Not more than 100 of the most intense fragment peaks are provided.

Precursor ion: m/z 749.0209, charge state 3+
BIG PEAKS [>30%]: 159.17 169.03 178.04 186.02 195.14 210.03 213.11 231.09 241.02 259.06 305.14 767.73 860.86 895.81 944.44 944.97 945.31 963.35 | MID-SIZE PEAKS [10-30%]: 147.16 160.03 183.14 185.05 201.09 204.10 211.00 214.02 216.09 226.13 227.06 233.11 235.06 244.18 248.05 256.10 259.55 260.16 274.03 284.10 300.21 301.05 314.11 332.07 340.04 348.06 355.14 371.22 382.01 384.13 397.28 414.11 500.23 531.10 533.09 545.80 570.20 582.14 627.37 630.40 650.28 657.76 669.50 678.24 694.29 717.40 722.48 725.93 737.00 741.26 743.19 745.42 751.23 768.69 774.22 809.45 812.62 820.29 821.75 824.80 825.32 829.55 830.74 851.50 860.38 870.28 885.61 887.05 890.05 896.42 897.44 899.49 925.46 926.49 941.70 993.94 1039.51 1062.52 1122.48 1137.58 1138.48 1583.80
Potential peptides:
1. EEVPAADLSDRVPDTE(cam)SETK [35%]
2. EEVPAADLSDRVPDTESE(cam)TK [25%]
3. EEVPAADLSDRVPDTESETK(cam) [10%]
Precursor neutral mass: 2244.041 Da
Labelled peaks (best match): 259.06 [b2+]; 944.44 [y17++]; 231.09 [a2+]; 895.81 [y16++]; 241.02 [b2-H2O+]; 963.35 [y8+]; 767.73 [y13++]; 860.86 [y15++]; 248.05 [y2+]; 751.23 [y6+]; 825.32 [b8+]; 824.80 [y14++]; 694.29 [b7-H2O+]; 1062.52 [y9+]; 993.94 [y18++]; 743.19 [p-H2O+++]; 147.16 [y1+]; 650.28 [y5+]; 340.04 [b3-H2O+]

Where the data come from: The protease here was trypsin. Dissociation method: HCD. The fragment scans are low resolution (about ±0.5 m/z).